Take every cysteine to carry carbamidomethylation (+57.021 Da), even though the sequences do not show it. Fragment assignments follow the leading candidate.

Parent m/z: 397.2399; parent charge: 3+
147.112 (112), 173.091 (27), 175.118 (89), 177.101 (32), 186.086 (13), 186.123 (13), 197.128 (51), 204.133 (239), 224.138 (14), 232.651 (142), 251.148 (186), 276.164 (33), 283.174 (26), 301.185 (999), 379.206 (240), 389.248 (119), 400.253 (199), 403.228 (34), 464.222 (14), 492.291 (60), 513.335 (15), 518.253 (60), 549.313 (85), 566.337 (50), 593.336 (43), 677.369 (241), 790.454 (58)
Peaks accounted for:
- 147.11: y1 +K
- 204.13: y2 +G
- 301.19: y3 +P
- 400.25: y4 +V
- 513.34: y5 +I
- 251.15: b2 +LH
- 379.21: b3 +Q
- 492.29: b4 +I
- 549.31: b5 +G
- 677.37: b6 +Q
- 790.45: b7 +I
- 186.12: y2-H2O
- 283.17: y3-H2O
- 186.09: int GQ
- 197.13: int VP
Interpretation: LHQIGQIVPGK
ID confidence: 0.99
Calculated mass: 1188.6979 Da; Bonds covered: 9 of 10; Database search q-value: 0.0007; Measured neutral mass: 1188.698 Da

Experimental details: Sample conditions: organism: Homo sapiens; material: dental calculus (archaeological); extract: SP3 protein extraction, trypsin digest. The sample was digested using trypsin. Note that the instrument was Q Exactive.